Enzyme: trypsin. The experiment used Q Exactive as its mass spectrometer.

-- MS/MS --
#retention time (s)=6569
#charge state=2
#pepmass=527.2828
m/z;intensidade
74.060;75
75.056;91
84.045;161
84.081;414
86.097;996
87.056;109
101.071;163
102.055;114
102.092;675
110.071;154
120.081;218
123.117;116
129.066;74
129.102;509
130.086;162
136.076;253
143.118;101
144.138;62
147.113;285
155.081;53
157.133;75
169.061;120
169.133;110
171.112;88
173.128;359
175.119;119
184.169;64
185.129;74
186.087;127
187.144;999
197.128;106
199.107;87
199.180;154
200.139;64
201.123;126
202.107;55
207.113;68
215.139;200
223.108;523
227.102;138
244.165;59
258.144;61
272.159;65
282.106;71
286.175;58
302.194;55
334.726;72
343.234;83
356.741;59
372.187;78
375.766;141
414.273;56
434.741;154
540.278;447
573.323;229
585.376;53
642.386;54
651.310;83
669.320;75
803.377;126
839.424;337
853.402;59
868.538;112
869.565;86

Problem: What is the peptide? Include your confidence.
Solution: GQPEIDAPVK
Confidence in the match: 99%

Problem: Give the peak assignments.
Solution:
84.045: immonium E-H2O
84.081: immonium K-NH3
86.097: immonium L/I
101.071: immonium Q
102.055: immonium E
129.102: y1-H2O
130.086: y1-NH3
147.113: y1
169.061: b2-NH3
186.087: b2
343.234: y3
414.273: y4
434.741: y8++
642.386: y6